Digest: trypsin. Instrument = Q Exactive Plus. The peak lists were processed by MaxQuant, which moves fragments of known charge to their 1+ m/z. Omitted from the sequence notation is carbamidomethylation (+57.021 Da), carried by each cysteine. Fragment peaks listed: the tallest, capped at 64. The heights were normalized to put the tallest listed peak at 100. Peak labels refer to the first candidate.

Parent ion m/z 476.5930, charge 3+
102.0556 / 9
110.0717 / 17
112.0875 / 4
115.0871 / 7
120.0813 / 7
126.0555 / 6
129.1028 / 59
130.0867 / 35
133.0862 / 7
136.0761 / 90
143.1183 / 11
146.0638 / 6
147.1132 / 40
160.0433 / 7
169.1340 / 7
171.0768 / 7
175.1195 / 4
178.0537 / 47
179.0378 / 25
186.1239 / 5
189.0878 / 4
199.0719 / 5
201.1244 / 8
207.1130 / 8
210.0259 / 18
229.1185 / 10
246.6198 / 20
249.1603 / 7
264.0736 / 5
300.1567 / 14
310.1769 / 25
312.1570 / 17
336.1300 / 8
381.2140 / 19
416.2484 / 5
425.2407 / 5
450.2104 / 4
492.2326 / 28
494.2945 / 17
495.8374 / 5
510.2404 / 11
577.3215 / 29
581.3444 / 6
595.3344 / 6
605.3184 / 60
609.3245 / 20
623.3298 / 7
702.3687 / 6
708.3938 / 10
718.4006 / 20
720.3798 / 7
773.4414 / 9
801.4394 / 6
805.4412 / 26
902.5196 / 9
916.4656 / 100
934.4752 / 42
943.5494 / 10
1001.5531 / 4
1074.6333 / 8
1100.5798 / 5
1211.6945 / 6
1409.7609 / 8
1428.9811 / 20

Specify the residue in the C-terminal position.
K (lysine).

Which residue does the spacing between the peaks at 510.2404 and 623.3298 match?
The residue mass of leucine or isoleucine (L/I) is 113.0841, which matches the gap of 113.0894.

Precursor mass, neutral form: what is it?
1426.757 Da, from (m/z − 1.00728) × 3.

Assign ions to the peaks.
y1 +K at 147.1132 | y2 +Y at 310.1769 | y3 +A at 381.2140 | y4 +I at 494.2945 | y5 +D at 609.3245 | y6 +V at 708.3938 | y7 +P at 805.4412 | y9 +RL at 1074.6333 | y10 +H at 1211.6945 | b4 at 510.2404 | b5 +L at 623.3298 | b6 +P at 720.3798 | b8 +VD at 934.4752 | y1-H2O at 129.1028 | y1-NH3 at 130.0867 | b2-H2O at 199.0719 | b3-H2O at 336.1300 | b4-H2O at 492.2326 | b4-H2O 2+ at 246.6198 | b5-H2O at 605.3184 | b6-H2O at 702.3687 | b7-H2O at 801.4394 | b8-H2O at 916.4656 | b10-H2O at 1100.5798 | a1 at 102.0556 | a2 at 189.0878 | a5 at 595.3344 | DI-CO internal at 201.1244 | DI internal at 229.1185 | DIA internal at 300.1567 | PVD internal at 312.1570 | LPVD internal at 425.2407 | imm H at 110.0717 | imm R-NH3 at 112.0875 | imm Y at 136.0761

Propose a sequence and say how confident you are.
1. ESHRLPVDIAYK: almost certain